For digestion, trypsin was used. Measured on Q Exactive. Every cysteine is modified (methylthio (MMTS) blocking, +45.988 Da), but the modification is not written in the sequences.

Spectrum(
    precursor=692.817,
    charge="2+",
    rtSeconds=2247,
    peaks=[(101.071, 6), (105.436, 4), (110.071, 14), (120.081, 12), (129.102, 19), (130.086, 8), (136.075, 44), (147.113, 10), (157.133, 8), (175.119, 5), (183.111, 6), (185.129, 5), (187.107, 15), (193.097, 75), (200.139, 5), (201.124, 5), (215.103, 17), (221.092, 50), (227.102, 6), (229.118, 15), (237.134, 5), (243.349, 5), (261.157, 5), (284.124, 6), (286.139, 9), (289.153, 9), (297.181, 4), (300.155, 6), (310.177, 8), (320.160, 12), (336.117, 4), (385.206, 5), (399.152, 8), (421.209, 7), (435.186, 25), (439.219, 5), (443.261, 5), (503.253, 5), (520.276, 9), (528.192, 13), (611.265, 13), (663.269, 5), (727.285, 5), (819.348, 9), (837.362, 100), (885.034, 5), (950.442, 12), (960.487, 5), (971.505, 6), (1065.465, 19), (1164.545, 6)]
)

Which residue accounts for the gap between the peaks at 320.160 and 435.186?
The spacing comes out at 115.026. That corresponds to aspartate (D), residue mass 115.027.

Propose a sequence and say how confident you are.
GYVDIPEGDEYK
Confidence in the match: 0.99
Other candidates: n/a

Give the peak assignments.
129.102 = y1-H2O; 130.086 = y1-NH3; 136.075 = immonium Y; 147.113 = y1; 187.107 = internal-VD-CO; 193.097 = a2; 201.124 = internal-DI-CO; 215.103 = internal-VD; 221.092 = b2; 227.102 = internal-PE; 229.118 = internal-DI; 284.124 = internal-PEG; 310.177 = y2; 320.160 = b3; 399.152 = internal-PEGD; 421.209 = y3-H2O; 435.186 = b4; 439.219 = y3; 528.192 = internal-PEGDE; 611.265 = y5; 819.348 = y7-H2O; 837.362 = y7; 950.442 = y8; 1065.465 = y9; 1164.545 = y10

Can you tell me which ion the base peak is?
The signal at m/z 837.362 corresponds to y7, namely the last 7 residues (PEGDEYK), charge 1+.

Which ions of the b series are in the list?
b2, b3 and b4.

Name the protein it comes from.
Cathepsin L-like protein (A0A6G7S618), residues 229 to 240 (not unique: other genes encoding it, 1).